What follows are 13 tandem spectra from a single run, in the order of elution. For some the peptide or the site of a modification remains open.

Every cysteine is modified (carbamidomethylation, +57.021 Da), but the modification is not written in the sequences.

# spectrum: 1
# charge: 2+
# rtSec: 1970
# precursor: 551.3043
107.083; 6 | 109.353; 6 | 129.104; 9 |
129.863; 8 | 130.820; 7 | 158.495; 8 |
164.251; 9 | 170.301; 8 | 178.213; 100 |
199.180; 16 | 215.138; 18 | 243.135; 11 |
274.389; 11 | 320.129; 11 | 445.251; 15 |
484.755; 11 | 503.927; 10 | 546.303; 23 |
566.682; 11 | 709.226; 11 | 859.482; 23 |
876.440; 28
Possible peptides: {"LEAK(gg)TGVNR": "strong"}
Annotated peaks:
a2	215.138
b2	243.135
y4	445.251
y5	546.303
y7	859.482

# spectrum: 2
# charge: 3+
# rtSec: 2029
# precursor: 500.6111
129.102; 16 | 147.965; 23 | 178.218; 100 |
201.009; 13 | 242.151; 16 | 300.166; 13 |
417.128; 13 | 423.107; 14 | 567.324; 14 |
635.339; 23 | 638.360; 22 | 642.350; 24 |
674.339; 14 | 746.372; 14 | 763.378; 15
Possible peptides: {"K(gg)GPGLAVQSGDKTK": "strong"}
Annotated peaks:
y1-H2O	129.102
internal GLA	242.151
b2	300.166
b5	567.324
y6	635.339
b6	638.360
y7-NH3	746.372

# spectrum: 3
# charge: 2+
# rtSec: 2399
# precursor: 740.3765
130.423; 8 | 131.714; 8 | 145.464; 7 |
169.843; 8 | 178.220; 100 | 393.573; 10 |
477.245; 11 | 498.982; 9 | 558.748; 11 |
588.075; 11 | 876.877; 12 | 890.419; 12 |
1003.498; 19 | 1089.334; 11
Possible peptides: {"YAK(gg)LTEAAEQNK": "weak"}
Annotated peaks:
b3	477.245
y8	890.419
y9	1003.498

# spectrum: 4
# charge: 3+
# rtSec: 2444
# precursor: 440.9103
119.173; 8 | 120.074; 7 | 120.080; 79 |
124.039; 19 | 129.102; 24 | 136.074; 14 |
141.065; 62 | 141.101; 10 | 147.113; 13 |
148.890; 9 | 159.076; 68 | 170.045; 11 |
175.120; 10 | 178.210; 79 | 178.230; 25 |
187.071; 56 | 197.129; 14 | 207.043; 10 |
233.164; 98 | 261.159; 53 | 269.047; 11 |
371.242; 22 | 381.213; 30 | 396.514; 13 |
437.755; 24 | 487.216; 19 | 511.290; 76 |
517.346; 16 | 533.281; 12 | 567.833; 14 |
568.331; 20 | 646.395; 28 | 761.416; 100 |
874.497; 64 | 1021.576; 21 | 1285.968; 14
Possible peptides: {"GEIFLDEKK(gg)K": "strong", "GEIFLDEK(gg)KK": "very weak"}
The site of the modification is ambiguous.
Annotated peaks, assuming the first:
imm F	120.080
y1-H2O	129.102
y1	147.113
a2	159.076
b2	187.071
internal IF-CO	233.164
internal IF	261.159
y2-H2O	371.242
y5^2+	381.213
y6^2+	437.755
y7^2+	511.290
y3	517.346
y8^2+	567.833
y4	646.395
y5	761.416
y6	874.497
y7	1021.576

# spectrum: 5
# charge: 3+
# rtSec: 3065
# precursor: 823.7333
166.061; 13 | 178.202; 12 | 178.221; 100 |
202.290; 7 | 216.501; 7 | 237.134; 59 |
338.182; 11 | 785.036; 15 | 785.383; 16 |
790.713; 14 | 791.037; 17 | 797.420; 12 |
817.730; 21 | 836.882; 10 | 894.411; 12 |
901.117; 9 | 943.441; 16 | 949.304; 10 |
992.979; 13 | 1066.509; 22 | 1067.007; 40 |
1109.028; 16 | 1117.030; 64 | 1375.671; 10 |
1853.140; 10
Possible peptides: {"VHTFVVDCSNREDIYSSAK(gg)K": "strong"}
Annotated peaks:
b2	237.134
b3	338.182
y19^3+	790.713
y6	797.420
precursor-H2O^3+	817.730
b14^2+	836.882
y15^2+	943.441
y16^2+	992.979
y17^2+	1066.509
y17^2+ 13C	1067.007
y18^2+	1117.030

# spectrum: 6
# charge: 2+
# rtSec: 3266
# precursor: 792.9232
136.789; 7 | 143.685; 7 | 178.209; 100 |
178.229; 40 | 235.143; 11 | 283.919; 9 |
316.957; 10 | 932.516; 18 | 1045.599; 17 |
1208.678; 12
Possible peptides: {"YVNYIK(gg)TSEVVR": "strong"}
Annotated peaks:
a2	235.143
y7	932.516
y8	1045.599
y9	1208.678

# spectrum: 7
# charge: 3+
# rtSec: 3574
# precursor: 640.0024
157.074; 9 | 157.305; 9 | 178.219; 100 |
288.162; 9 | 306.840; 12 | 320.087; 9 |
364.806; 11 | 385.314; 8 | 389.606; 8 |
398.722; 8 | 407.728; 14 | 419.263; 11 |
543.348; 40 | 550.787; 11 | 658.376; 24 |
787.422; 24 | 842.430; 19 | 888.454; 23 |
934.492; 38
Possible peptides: {"AAPAGK(gg)TSSVFEDPVISK": "strong"}
Annotated peaks:
y5	543.348
y6	658.376
y7	787.422
y16^2+	888.454
y8	934.492

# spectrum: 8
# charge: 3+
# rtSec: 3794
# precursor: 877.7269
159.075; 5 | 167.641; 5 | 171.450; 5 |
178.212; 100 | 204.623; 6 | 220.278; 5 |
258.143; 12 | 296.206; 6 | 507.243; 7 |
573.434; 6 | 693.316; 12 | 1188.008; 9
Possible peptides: {"TGVAGEDMQDNSGTYGK(gg)IWEGSSK": "weak"}
Annotated peaks:
b2	159.075
b3	258.143
y5	507.243
y6	693.316

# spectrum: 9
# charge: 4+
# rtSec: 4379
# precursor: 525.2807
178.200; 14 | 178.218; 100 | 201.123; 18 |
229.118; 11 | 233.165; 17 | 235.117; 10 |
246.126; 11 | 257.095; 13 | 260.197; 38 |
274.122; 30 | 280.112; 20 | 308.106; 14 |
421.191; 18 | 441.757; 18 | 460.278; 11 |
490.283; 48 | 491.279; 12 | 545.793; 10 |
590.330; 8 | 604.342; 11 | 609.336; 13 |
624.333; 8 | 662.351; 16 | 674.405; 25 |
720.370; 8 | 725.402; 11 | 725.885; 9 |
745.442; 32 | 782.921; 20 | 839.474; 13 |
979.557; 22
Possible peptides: {"LCFLDK(gg)VEPHATIAEIK": "very strong"}
Annotated peaks:
internal LD-CO	201.123
internal LD	229.118
internal PH	235.117
a2	246.126
y2	260.197
b2	274.122
internal CF-CO	280.112
internal CF	308.106
b3	421.191
y8^2+	441.757
y4	460.278
y9^2+	490.283
y10-H2O^2+	545.793
y11^2+	604.342
y16^3+	662.351
y6	674.405
y12^2+	725.402
y7	745.442
y13^2+	782.921
y14^2+	839.474
y9	979.557

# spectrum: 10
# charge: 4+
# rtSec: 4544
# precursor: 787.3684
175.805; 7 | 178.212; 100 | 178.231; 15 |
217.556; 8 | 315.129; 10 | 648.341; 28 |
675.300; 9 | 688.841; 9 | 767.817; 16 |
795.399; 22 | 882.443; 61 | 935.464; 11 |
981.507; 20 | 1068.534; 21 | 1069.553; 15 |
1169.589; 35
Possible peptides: {"ADQELM(ox)TYSHDNIICGITSVSFSK(gg)SGR": "strong"}
Annotated peaks:
b3	315.129
y5	648.341
b13^2+	767.817
y6	795.399
y7	882.443
y8	981.507
y9	1068.534
y10	1169.589

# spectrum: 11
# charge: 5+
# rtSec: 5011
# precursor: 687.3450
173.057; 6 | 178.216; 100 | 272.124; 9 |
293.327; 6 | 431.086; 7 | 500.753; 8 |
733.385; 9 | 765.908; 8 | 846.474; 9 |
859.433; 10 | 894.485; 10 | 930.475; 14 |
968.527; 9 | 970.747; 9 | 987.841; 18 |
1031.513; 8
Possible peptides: {"GDVAEGDLIEHFSQFGTVEK(gg)AEIIADKQSGK": "strong"}
Annotated peaks:
b2	173.057
b3	272.124
y7	733.385
y13^2+	765.908
y8	846.474
y16^2+	894.485
y24^3+	930.475
y26^3+	987.841

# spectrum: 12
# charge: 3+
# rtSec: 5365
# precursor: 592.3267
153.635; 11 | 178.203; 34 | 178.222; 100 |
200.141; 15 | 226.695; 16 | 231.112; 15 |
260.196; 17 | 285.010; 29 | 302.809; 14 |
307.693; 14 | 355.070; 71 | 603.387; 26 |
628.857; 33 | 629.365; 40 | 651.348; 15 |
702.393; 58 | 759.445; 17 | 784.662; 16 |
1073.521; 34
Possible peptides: {"(pyro)-QFLFRPWDVTK(gg)LK": "strong", "(pyro)-QFLFRPWDVTKLK(gg)": "very weak"}
The site of the modification is ambiguous.
Annotated peaks, assuming the first:
a2	231.112
y2	260.196
y4	603.387
y9^2+	628.857
y10^2+	702.393
b8	1073.521

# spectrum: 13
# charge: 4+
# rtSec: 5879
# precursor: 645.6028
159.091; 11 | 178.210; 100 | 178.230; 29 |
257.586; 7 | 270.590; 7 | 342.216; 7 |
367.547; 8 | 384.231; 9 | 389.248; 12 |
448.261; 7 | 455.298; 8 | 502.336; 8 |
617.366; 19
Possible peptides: {"VK(gg)IPEELKPWLVDDWDLITR": "strong"}
Annotated peaks:
imm W	159.091
b2	342.216
y3	389.248
b3	455.298
y4	502.336
y5	617.366

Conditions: The origin of the sample is Homo sapiens. Experimental condition: strain: HEK293T; material: cells; genotype: mysterin ATPase mutant (K2426A/K2775A) overexpression; extract: K-ε-GG ubiquitin remnant peptide enrichment. The sample was digested using trypsin. Fragmentation by HCD; spectra measured on Orbitrap Fusion Lumos.